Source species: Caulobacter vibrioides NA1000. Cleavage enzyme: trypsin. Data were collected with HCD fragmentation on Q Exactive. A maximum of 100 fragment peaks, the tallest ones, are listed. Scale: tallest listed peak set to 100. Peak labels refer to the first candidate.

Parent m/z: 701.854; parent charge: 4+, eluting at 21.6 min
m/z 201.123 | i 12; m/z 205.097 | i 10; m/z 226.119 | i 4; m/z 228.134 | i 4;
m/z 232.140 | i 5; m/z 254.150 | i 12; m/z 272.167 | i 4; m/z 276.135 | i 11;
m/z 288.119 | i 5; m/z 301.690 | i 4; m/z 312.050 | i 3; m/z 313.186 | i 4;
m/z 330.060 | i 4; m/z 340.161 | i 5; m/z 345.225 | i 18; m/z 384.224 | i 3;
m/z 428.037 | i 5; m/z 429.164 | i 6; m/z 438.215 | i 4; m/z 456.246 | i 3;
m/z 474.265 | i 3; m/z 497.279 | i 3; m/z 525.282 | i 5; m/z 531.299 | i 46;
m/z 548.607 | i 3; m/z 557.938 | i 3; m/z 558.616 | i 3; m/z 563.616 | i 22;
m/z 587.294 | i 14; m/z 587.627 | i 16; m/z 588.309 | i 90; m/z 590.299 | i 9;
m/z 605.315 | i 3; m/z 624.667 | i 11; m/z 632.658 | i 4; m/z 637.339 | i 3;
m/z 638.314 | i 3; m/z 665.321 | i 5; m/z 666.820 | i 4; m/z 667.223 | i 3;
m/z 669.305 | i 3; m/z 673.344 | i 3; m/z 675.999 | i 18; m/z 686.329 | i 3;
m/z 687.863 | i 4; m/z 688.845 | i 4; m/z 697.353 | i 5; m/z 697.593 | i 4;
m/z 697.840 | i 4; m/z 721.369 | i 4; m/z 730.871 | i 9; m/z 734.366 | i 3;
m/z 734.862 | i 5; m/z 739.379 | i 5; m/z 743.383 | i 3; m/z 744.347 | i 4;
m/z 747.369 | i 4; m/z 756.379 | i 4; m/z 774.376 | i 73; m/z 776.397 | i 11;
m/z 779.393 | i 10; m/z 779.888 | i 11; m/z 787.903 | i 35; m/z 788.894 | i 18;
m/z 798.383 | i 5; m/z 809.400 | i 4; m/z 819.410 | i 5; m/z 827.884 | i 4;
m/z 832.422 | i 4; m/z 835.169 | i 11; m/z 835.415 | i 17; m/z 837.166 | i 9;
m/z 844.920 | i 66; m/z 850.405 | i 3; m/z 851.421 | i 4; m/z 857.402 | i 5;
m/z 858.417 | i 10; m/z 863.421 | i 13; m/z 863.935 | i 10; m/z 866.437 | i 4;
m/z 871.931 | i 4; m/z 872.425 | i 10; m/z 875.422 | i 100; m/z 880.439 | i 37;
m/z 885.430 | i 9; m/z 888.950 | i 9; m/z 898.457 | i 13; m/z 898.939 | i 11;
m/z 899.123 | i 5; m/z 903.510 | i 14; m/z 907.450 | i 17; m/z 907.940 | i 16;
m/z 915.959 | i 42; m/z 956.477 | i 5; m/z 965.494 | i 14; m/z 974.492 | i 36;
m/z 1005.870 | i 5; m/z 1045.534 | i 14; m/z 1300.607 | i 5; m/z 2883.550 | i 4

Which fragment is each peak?
232.140 (y_2) | 345.225 (y_3) | 474.265 (y_4) | 588.309 (y_6) | 774.376 (y_8) | 875.422 (y_9) | 438.215 (y_9 2+) | 974.492 (y_10) | 1045.534 (y_11) | 205.097 (b_2) | 276.135 (b_3) | 531.299 (b_5) | 903.510 (b_8) | 730.871 (b_13 2+) | 787.903 (b_14 2+) | 844.920 (b_15 2+) | 563.616 (b_15 3+) | 880.439 (b_16 2+) | 587.294 (b_16 3+) | 915.959 (b_17 2+) | 965.494 (b_18 2+) | 858.417 (b_25 3+) | 857.402 (y_9-H2O) | 956.477 (y_10-H2O) | 779.393 (b_14-NH3 2+) | 871.931 (b_16-NH3 2+) | 907.450 (b_17-NH3 2+) | 697.353 (p-H2O 4+) | 697.593 (p-NH3 4+) | 201.123 (int(VT)) | 226.119 (int(PQ)) | 288.119 (int(TAD)) | 340.161 (int(PQN)) | 587.627 (b_16 3+ isotope) | 697.840 (p-NH3 4+ isotope) | 779.888 (b_14-NH3 2+ isotope)

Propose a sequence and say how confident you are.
{"GFAVRPFKPQNMSNNAAVTADGGEIGR": "confident, 99%"}

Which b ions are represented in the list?
b2, b3, b5, b8, b13, b14, b15, b16, b17, b18 and b25.

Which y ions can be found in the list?
y2, y3, y4, y6, y8, y9, y10 and y11.